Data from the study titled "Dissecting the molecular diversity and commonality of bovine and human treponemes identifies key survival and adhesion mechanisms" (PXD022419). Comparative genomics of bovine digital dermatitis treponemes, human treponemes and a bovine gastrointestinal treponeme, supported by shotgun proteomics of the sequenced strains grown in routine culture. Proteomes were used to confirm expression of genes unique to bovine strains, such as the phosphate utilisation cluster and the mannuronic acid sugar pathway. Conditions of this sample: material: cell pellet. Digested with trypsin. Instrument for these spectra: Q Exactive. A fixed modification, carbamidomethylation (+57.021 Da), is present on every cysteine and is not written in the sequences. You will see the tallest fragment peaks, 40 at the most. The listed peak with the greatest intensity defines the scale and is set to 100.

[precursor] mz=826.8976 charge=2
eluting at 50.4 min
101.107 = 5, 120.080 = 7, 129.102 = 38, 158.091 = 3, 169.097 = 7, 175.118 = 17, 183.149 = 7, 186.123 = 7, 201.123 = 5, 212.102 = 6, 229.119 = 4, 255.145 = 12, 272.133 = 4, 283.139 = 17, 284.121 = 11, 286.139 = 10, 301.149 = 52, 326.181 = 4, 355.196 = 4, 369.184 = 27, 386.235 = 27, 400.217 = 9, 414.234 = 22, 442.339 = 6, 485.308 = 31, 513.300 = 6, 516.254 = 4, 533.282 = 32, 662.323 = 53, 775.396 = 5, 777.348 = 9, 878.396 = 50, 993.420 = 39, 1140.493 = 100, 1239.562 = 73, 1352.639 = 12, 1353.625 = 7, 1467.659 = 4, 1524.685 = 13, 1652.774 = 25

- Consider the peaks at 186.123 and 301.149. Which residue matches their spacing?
  With a residue mass of 115.027, aspartate (D) matches the gap of 115.026.

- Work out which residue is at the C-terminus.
  It is arginine (R).

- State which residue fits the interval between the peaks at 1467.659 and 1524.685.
  Subtraction gives 57.026, which matches the residue mass of glycine (G) (57.021).

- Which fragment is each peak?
  175.118 is y1 +R; 533.282 is y4 +FPN; 662.323 is y5 +E; 777.348 is y6 +D; 878.396 is y7 +T; 993.420 is y8 +D; 1140.493 is y9 +F; 1239.562 is y10 +V; 1352.639 is y11 +I; 1467.659 is y12 +D; 1524.685 is y13 +G; 186.123 is b2 +KG; 301.149 is b3 +D; 414.234 is b4 +I; 513.300 is b5 +V; 775.396 is b7 +FD; 158.091 is y1-NH3; 272.133 is y2-NH3; 369.184 is y3-NH3; 516.254 is y4-NH3; 169.097 is b2-NH3; 283.139 is b3-H2O; 284.121 is b3-NH3; 101.107 is a1; 386.235 is a4; 485.308 is a5; 1652.774 is precursor; 201.123 is int DI-CO; 212.102 is int PN; 229.119 is int DI; 286.139 is int GDI; 120.080 is F immonium

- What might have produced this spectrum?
  KGDIVFDTDEFPNR (confident)

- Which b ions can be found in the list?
  b2, b3, b4, b5 and b7.

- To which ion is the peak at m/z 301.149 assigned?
  m/z 301.149 is labelled b3, which refers to the first 3 residues (KGD), charge 1+.

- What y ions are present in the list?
  y1, y4, y5, y6, y7, y8, y9, y10, y11, y12 and y13.